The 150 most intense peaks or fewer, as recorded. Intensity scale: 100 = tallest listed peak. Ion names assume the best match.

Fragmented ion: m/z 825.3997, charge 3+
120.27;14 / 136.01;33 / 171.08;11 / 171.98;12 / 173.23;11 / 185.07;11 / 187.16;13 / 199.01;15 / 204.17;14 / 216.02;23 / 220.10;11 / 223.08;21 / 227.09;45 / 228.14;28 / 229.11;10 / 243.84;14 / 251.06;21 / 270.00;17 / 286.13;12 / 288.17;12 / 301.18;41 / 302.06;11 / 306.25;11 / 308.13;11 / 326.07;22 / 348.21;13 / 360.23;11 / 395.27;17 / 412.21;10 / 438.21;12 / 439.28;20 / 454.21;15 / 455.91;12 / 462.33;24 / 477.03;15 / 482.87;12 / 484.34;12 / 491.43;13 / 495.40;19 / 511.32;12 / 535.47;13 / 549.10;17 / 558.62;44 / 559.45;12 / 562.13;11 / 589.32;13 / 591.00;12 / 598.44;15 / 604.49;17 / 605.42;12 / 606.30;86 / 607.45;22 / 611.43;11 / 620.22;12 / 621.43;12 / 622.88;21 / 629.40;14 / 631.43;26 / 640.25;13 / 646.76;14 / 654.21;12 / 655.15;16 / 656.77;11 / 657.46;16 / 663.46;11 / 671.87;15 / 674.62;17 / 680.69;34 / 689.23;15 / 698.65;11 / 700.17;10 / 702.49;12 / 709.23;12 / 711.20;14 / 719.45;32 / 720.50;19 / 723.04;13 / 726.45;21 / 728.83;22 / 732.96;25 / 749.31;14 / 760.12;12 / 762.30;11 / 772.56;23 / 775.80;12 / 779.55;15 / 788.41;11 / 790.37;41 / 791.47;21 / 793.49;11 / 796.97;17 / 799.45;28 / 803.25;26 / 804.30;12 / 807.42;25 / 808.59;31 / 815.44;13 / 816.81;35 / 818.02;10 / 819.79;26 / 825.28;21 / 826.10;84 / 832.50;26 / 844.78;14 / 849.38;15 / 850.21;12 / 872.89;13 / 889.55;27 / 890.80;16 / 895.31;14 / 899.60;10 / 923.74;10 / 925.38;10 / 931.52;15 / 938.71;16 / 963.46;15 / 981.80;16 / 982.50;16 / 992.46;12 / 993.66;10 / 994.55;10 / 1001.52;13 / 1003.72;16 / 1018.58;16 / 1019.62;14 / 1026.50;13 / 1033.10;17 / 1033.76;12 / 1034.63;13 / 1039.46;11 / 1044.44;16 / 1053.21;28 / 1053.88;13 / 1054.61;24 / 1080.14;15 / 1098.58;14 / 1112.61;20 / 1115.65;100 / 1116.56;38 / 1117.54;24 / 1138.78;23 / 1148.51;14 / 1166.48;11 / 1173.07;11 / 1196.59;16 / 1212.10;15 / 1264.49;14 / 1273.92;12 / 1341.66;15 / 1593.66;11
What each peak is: y11+ at 1115.65, y6+ at 606.30, y11++ at 558.62, y8+ at 790.37, y3+ at 301.18, y11+ isotope at 1116.56, b13++ at 680.69, imm(Y) at 136.01, y7+ at 719.45, y9+ at 889.55, y6+ isotope at 607.45, b14++ at 728.83, y8+ isotope at 791.47, a2+ at 223.08, b2+ at 251.06, y22++ at 1112.61, y7+ isotope at 720.50, y10+ at 1018.58, b9-NH3+ at 895.31, y2+ at 204.17, y11-NH3+ or b11+ at 1098.58, y10-NH3+ at 1001.52, y6-NH3+ at 589.32, y2-NH3+ at 187.16, y4+ at 438.21, b7-NH3+ at 709.23, b15++ at 793.49
Leading candidate: YSDN[Deamidated]GTSVSSVNFPEVALPAHPGK
Conf.: favoured, 80%
Lower-ranked matches: YSDNGTSVSSVN[Deamidated]FPEVALPAHPGK (outside chance, 15%)
The site of the modification is ambiguous.
Precursor neutral mass: 2473.177 Da

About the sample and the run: The peptides result from digestion with trypsin. The spectra come from Orbitrap Fusion, and fragmentation was by HCD. Fragments were measured at unit resolution, so match them within 0.5 m/z.